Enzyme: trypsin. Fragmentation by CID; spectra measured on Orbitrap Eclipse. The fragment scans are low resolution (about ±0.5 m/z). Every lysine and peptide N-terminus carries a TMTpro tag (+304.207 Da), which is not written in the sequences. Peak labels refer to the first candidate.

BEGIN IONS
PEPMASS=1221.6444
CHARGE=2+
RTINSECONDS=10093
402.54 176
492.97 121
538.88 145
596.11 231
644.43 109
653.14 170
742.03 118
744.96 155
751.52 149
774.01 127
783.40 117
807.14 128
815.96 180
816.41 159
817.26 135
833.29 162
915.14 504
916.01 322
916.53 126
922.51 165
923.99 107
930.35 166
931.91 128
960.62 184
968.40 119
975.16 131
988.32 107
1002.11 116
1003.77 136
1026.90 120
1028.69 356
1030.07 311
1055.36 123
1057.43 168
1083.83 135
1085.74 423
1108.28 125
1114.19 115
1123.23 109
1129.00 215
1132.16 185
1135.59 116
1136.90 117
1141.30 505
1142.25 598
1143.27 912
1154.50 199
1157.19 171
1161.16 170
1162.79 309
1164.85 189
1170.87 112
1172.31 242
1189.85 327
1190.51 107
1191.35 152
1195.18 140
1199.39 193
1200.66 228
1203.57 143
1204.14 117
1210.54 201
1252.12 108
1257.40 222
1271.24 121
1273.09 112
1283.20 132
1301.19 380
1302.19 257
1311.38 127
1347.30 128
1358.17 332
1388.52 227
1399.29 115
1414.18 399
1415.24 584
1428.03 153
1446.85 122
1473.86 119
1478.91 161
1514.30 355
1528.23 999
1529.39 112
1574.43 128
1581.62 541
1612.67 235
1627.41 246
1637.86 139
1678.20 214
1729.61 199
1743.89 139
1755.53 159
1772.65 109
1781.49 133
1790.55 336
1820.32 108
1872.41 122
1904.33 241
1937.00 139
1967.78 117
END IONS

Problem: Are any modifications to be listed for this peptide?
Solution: No, nothing to report.

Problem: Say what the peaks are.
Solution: 644.43 is y6, 1141.30 is y11, 923.99 is y18²⁺, 596.11 is b3 +AYG, 653.14 is b4 +G, 816.41 is b5 +Y, 1028.69 is b7 +VL, 1085.74 is b8 +G, 1154.50 is b9-H2O, 1057.43 is a8, 915.14 is y18-H2O²⁺ or b6

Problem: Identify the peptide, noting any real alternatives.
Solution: AYGGYVLGSEPDAITAGDIIR
Probability correct: 99%

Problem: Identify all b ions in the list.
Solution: b3, b4, b5, b7 and b8.